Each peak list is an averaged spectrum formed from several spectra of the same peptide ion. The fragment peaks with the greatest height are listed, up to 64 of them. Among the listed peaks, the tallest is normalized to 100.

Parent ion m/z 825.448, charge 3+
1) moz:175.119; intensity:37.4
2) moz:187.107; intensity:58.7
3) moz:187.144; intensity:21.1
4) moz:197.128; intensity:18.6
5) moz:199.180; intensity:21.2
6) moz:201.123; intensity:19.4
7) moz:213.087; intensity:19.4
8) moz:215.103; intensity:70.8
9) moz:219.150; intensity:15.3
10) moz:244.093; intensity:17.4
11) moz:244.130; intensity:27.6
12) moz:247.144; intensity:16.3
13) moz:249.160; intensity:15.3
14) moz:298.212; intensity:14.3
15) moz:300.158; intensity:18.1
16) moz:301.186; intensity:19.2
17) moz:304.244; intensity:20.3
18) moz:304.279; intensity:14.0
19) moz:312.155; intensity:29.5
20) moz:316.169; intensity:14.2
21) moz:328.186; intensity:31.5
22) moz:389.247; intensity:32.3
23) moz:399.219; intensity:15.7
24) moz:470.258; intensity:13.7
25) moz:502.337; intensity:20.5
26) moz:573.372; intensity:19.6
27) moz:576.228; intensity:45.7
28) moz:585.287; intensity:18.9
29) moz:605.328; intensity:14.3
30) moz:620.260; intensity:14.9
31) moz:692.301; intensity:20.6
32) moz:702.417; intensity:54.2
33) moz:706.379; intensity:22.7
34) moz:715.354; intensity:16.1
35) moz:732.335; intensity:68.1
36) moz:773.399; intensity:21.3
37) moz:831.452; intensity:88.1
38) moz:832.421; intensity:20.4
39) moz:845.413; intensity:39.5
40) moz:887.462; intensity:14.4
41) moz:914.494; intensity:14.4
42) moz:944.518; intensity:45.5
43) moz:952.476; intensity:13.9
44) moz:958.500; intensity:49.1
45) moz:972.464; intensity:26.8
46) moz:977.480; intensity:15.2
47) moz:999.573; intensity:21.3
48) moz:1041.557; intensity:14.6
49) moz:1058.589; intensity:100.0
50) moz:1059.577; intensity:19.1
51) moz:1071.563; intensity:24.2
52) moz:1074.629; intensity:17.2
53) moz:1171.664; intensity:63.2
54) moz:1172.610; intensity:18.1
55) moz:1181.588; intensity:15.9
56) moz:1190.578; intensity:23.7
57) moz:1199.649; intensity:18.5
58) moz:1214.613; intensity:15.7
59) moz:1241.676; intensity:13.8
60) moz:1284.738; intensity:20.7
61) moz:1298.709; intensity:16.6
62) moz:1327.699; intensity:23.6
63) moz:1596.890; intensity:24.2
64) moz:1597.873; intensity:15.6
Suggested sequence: IWSALGATDGFALLNLEEAITLR
Estimated confidence: 0.50
Close rivals: IWSAIGATDGFALLNLEEAITLR, probability 0.50
Annotated peaks under the best match: y1 at 175.119, int(ALL) at 298.212, b2 at 300.158, y3 at 389.247, int(LNLE) at 470.258, y4 at 502.337, y5 at 573.372, y6 at 702.417, y7 at 831.452, y8 at 944.518, y18^2 at 952.476, b10 at 972.464, y9-NH3 at 1041.557, y9 at 1058.589, y9 13C at 1059.577, y10 at 1171.664, b12 at 1190.578, y11 at 1284.738

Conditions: Source species: Escherichia coli. How were the ions fragmented? By HCD.